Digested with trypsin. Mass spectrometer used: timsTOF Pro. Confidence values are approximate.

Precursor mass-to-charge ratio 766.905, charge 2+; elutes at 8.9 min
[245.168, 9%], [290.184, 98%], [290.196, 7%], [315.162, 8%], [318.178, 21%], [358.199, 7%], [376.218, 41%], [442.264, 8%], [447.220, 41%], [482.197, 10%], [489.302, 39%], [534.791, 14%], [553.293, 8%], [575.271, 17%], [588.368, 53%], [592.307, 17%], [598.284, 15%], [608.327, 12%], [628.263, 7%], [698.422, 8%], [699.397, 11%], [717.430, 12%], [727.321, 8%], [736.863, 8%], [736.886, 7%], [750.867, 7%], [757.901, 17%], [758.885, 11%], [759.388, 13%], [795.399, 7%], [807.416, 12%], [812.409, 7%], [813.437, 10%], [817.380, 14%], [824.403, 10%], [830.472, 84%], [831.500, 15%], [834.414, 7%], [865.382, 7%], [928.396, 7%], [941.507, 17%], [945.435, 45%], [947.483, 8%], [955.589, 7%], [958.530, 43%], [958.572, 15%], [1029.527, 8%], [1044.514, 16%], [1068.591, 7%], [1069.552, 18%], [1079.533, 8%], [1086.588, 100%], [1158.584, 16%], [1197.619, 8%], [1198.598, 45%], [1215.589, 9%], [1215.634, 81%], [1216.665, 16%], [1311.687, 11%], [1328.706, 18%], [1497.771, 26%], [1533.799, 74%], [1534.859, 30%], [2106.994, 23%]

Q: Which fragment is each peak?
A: 290.184 = a(2), 318.178 = b(2), 376.218 = y(3), 442.264 = int(VLQT), 447.220 = b(3), 489.302 = y(4), 534.791 = y(9)-H2O^2+, 588.368 = y(5), 608.327 = y(10)^2+, 698.422 = y(6)-H2O, 699.397 = y(6)-NH3, 757.901 = prec-H2O^2+, 813.437 = y(7)-NH3, 817.380 = b(6), 830.472 = y(7), 941.507 = y(8)-NH3, 945.435 = b(7), 958.530 = y(8), 1044.514 = b(8), 1068.591 = y(9)-H2O, 1069.552 = y(9)-NH3, 1086.588 = y(9), 1197.619 = y(10)-H2O, 1198.598 = y(10)-NH3, 1215.634 = y(10), 1311.687 = y(11)-NH3, 1328.706 = y(11)

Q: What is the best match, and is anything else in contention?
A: [+57.0215]-FLEQQNQVLQTK, probability 90%

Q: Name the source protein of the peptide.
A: Keratin, type II cytoskeletal 73 (Krt73, Q6NXH9), residues 151 to 162 (not unique: other genes encoding it, 6).

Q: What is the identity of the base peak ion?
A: The ion at m/z 1086.588 is y(9), corresponding to the last 9 residues (QQNQVLQTK), charge 1+.

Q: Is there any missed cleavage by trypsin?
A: It has none.

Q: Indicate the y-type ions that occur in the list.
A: y3, y4, y5, y7, y8, y9, y10 and y11.